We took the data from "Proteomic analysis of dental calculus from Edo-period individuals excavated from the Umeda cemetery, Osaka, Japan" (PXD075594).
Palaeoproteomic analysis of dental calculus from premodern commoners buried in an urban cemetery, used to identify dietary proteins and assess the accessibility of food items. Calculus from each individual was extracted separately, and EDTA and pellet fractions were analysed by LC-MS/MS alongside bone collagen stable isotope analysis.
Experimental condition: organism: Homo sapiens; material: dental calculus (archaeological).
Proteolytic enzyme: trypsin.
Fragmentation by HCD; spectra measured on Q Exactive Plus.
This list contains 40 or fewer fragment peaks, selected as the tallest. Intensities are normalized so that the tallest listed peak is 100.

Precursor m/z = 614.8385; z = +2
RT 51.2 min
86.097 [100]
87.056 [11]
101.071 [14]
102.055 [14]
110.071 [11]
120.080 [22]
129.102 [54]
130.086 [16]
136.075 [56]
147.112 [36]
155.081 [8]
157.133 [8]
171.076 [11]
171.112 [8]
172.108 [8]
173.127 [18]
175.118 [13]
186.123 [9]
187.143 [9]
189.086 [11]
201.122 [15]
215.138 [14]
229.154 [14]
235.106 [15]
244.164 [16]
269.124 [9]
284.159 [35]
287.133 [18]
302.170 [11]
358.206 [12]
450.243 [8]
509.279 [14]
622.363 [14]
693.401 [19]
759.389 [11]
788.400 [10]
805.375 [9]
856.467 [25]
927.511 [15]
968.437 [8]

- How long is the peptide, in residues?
  The peptide is 12 residues long.

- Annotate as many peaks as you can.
  147.112 [y_1], 244.164 [y_2], 509.279 [y_5], 622.363 [y_6], 693.401 [y_7], 856.467 [y_8], 927.511 [y_9], 189.086 [b_2], 302.170 [b_3], 129.102 [y_1-H2O], 130.086 [y_1-NH3], 171.076 [b_2-H2O], 284.159 [b_3-H2O], 187.143 [int. TL-CO], 215.138 [int. TL], 235.106 [int. AY], 86.097 [Imm-L/I], 110.071 [Imm-H], 136.075 [Imm-Y]

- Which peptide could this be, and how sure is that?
  STLAYAIAGHPK
Reliability: 0.99
Not ruled out: nothing close

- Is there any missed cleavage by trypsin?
  Zero missed sites.

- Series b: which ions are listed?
  b2 and b3.